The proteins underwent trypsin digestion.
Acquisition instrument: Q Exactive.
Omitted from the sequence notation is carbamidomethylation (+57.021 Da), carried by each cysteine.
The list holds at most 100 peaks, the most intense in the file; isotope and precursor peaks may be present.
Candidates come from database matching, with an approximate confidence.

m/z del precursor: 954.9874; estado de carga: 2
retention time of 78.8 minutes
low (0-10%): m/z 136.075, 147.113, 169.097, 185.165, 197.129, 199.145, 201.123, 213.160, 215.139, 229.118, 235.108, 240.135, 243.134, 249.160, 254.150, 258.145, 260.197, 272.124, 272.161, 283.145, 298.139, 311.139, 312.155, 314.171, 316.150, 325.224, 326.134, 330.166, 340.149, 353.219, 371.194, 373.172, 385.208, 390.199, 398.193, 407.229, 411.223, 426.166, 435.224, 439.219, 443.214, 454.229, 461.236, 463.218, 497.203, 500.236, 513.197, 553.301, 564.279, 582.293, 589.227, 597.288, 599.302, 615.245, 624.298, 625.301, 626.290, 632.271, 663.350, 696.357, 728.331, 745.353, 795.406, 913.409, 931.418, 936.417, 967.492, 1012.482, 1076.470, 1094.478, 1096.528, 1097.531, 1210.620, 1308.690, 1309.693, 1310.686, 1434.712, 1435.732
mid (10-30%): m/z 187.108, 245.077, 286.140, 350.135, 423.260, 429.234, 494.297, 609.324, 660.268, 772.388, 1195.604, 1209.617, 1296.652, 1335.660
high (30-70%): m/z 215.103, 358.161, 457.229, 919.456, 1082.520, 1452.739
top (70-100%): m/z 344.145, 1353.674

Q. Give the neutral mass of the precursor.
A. Neutral mass: 1907.960 Da; formula: (m/z − 1.00728) × 2.

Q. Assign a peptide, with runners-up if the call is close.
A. VDEIVGTLYFYDAYLK [almost certain, 99%]

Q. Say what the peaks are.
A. 344.145 -> b3 | 1353.674 -> y11 | 215.103 -> b2 | 1082.520 -> y8 | 1452.739 -> y12 | 358.161 -> int. DEI | 919.456 -> y7 | 457.229 -> b4 | 245.077 -> int. DE | 494.297 -> y4 | 772.388 -> y6 | 1195.604 -> y9 | 609.324 -> y5 | 429.234 -> a4 | 1296.652 -> y10 | 423.260 -> y3 | 1335.660 -> y11-H2O | 350.135 -> int. YDA | 187.108 -> a2 | 260.197 -> y2 | 215.139 -> int. TL | 197.129 -> int. TL-H2O | 316.150 -> a3 | 243.134 -> int. EI | 136.075 -> imm. Y | 147.113 -> y1 | 497.203 -> int. FYDA | 283.145 -> int. YF-CO | 426.166 -> int. FYD | 311.139 -> int. YF | 589.227 -> int. YFYD | 513.197 -> int. YDAY | 213.160 -> int. IV | 254.150 -> int. GTL-H2O | 439.219 -> b4-H2O | 463.218 -> int. DAYL | 272.161 -> int. GTL | 696.357 -> b7-H2O | 340.149 -> int. DEI-H2O | 326.134 -> b3-H2O | 435.224 -> int. GTLY | 258.145 -> int. VGT | 235.108 -> int. AY | 240.135 -> int. VGT-H2O | 185.165 -> int. IV-CO
Apparently also in the isolation window: DLGVDVVIEATGIYANEK, charge 2, m/z 953.50; its peaks: 229.118 -> b2 | 286.140 -> b3 | 385.208 -> b4 | 390.199 -> y3 | 461.236 -> y4 | 500.236 -> b5 | 599.302 -> b6 | 624.298 -> y5